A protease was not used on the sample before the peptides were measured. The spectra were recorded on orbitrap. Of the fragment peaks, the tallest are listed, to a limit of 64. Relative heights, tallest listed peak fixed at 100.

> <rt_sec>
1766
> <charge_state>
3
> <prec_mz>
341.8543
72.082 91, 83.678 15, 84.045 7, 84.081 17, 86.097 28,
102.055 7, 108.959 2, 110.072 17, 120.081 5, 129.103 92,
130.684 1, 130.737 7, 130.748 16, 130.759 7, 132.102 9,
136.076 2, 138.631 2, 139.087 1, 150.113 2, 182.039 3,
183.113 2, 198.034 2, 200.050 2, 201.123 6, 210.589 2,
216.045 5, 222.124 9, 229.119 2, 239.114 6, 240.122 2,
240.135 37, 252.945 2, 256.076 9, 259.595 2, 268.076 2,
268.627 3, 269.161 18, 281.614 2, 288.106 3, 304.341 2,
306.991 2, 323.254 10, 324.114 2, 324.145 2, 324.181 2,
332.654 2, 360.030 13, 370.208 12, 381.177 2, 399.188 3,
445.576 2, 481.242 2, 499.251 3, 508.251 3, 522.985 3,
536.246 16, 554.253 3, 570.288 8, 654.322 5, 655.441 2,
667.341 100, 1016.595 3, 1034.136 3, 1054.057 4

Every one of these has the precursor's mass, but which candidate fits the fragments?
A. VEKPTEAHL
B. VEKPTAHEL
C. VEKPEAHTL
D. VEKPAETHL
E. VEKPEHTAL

Option D. Matching the b and y ions to the spectrum gives 5 for A, 4 for B, 5 for C, 7 for D and 4 for E.

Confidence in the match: very strong
Assignments: 72.082 (Imm-V), 84.045 (Imm-E-H2O), 84.081 (Imm-K-NH3), 86.097 (Imm-L/I), 102.055 (Imm-E), 110.072 (Imm-H), 132.102 (y1), 201.123 (a2), 229.119 (b2), 239.114 (internal TH), 269.161 (y2), 370.208 (y3), 399.188 (internal PAET), 481.242 (y4-H2O), 499.251 (y4), 536.246 (internal PAETH), 570.288 (y5), 667.341 (y6)